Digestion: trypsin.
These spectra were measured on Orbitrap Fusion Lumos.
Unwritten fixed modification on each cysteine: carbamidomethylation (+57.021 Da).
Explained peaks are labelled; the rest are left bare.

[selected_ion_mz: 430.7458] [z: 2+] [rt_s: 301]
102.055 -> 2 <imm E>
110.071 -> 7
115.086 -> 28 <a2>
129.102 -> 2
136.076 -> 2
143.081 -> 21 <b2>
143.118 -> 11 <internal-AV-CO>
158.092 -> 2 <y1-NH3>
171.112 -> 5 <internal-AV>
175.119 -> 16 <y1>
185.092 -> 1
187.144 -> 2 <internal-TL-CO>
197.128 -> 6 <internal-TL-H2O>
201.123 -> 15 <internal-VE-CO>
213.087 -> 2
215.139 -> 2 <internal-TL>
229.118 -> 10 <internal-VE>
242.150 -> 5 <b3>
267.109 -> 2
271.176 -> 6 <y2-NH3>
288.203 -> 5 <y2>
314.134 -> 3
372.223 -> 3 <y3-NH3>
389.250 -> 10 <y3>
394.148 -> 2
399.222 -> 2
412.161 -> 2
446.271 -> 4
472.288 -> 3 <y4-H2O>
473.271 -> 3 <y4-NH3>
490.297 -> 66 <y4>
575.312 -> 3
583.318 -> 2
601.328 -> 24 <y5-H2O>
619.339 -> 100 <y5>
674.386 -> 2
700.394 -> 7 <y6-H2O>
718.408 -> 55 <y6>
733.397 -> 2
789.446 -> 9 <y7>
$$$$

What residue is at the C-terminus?
Arginine, R.

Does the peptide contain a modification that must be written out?
No, none to report.

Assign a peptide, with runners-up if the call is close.
AAVETTLR
ID confidence: secure

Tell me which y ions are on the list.
y1, y2, y3, y4, y5, y6 and y7.

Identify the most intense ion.
It is y5 at m/z 619.339: the last 5 residues (ETTLR), charge 1+.

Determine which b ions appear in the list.
b2 and b3.

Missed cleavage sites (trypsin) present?
Missed cleavages: none.